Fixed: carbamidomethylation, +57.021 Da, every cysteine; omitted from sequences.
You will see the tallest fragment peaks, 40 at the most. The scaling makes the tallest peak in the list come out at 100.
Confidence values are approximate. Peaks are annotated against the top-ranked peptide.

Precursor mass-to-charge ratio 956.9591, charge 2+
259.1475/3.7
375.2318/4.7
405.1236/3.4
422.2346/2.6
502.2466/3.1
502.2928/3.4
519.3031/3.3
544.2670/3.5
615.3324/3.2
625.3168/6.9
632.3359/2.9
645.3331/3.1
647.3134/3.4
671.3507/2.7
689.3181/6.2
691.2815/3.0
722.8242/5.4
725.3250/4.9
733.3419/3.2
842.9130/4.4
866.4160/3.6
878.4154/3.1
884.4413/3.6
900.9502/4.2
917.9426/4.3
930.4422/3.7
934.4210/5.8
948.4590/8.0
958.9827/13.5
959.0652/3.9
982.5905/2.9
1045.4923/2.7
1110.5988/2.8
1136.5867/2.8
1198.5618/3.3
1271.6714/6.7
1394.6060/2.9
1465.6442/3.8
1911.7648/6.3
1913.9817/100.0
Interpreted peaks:
878.4154 b7
1394.6060 b11
1465.6442 b12
Peptide: DYEKDKVCNELAMLGK 60%
Precursor neutral mass: 1911.904 Da

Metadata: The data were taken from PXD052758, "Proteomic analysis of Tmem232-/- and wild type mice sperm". Sample from Mus musculus. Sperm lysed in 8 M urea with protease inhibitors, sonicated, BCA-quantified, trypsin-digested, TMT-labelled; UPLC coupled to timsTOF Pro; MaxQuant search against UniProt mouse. The sample: material: sperm from caudal epididymis; time: 8 weeks old; multiplexed genotypes: Tmem232 knockout and wild type. Enzyme used for proteolysis: trypsin. The instrument in this experiment was timsTOF Pro. These are deconvoluted peaks, so an ion of higher charge, the precursor included, can appear at its 1+ m/z.